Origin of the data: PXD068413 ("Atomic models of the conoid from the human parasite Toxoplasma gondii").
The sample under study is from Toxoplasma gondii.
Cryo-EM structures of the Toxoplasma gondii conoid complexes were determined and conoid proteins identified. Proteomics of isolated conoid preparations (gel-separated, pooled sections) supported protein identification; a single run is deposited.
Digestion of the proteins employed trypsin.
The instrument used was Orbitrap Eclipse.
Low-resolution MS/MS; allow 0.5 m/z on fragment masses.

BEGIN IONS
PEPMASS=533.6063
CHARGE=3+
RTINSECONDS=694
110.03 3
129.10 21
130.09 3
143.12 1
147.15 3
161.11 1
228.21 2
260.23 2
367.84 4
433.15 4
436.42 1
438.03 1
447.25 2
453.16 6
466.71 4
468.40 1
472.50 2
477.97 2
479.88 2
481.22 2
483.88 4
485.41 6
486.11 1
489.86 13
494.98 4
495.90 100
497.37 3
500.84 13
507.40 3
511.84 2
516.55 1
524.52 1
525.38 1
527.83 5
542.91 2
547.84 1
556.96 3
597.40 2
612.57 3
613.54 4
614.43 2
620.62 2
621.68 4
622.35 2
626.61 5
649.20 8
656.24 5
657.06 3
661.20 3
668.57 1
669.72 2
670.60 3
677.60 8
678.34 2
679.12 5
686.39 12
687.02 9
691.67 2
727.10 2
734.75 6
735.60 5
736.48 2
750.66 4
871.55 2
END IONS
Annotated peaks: 147.15 y1 +K | 507.40 y9²⁺ | 686.39 y12²⁺ +END | 750.66 y13²⁺ +K | 500.84 y13³⁺ | 433.15 b8²⁺ | 670.60 b12²⁺ | 727.10 b13²⁺ +L | 129.10 y1-H2O | 677.60 y12-H2O²⁺ | 453.16 b4-H2O | 110.03 imm(H)
Best hit: VKENDAAHHEAHLK (confident)
Chemical formula: C68H107N23O22
Precursor error: +0.6 ppm
Intensity explained: 25%
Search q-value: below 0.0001
From protein: Ribosomal protein RPL21 (RPL21, A0A125YMU0)
Location: 109-122
Protein's organism: Toxoplasma gondii
Residues whose order the peaks leave open: E3-D5, A6-H8, H9-H12